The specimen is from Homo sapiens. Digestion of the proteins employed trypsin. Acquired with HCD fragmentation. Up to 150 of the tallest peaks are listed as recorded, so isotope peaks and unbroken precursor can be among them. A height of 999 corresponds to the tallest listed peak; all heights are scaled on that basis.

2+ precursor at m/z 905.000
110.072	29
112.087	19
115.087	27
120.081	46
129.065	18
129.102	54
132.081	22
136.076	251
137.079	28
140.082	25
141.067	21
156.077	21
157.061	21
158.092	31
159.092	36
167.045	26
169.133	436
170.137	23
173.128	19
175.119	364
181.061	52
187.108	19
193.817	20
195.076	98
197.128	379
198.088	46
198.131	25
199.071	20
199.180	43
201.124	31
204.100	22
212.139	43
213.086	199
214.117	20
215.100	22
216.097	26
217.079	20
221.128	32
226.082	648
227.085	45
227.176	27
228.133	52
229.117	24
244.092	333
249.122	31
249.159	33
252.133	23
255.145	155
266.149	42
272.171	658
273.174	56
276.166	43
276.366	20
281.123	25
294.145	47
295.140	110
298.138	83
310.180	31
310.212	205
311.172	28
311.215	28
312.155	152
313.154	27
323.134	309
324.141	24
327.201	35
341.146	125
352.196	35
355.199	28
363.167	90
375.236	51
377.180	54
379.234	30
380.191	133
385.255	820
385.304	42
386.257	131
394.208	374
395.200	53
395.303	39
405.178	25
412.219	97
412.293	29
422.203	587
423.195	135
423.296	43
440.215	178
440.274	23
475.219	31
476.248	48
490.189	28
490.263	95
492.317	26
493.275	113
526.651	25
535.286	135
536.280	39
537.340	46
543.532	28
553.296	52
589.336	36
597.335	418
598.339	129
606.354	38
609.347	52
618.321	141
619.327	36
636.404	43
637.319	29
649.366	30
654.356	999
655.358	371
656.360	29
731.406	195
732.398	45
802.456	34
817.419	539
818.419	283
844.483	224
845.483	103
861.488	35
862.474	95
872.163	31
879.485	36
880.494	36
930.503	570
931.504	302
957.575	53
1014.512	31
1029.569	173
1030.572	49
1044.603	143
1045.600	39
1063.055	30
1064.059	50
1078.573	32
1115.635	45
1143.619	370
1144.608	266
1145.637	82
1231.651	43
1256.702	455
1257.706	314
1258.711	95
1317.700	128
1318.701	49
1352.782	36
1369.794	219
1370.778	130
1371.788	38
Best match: (ac)-SNPVILNVLYGPDLPR 99%
Mods: acetylation on the N-terminus
Observed mass: 1807.985 Da
Residues whose order the peaks leave open: S1-N2, P12-D13
Peak annotations:
112.087,imm(R-NH3)
136.076,imm(Y)
137.079,imm(Y) M+1
158.092,y1-NH3
169.133,internal-PV-CO
170.137,internal-PV-CO M+1
175.119,y1
197.128,internal-PV
198.131,internal-PV M+1
199.180,internal-IL-CO
201.124,internal-DL-CO
213.086,internal-PD
214.117,internal-NV
216.097,a2
226.082,b2-H2O
227.085,b2-H2O M+1
227.176,internal-IL
228.133,internal-LN
229.117,internal-DL
244.092,b2
255.145,y2-NH3
272.171,y2
273.174,y2 M+1
310.212,internal-PVI
311.172,internal-NPV
311.215,internal-PVI M+1
313.154,a3
323.134,b3-H2O
324.141,b3-H2O M+1
327.201,internal-LNV
341.146,b3
385.255,y3
386.257,y3 M+1
412.219,a4
422.203,b4-H2O
423.296,internal-PVIL
440.215,b4
490.263,internal-NVLY
535.286,b5-H2O
537.340,internal-PVILN
553.296,b5
597.335,y5
598.339,y5 M+1
636.404,internal-PVILNV
654.356,y6
655.358,y6 M+1
656.360,y6 M+2
817.419,y7
818.419,y7 M+1
861.488,b8-H2O
862.474,b8-NH3
879.485,b8
880.494,b8 M+1
930.503,y8
931.504,y8 M+1
1029.569,y9
1030.572,y9 M+1
1143.619,y10
1256.702,y11
1257.706,y11 M+1
1258.711,y11 M+2
1369.794,y12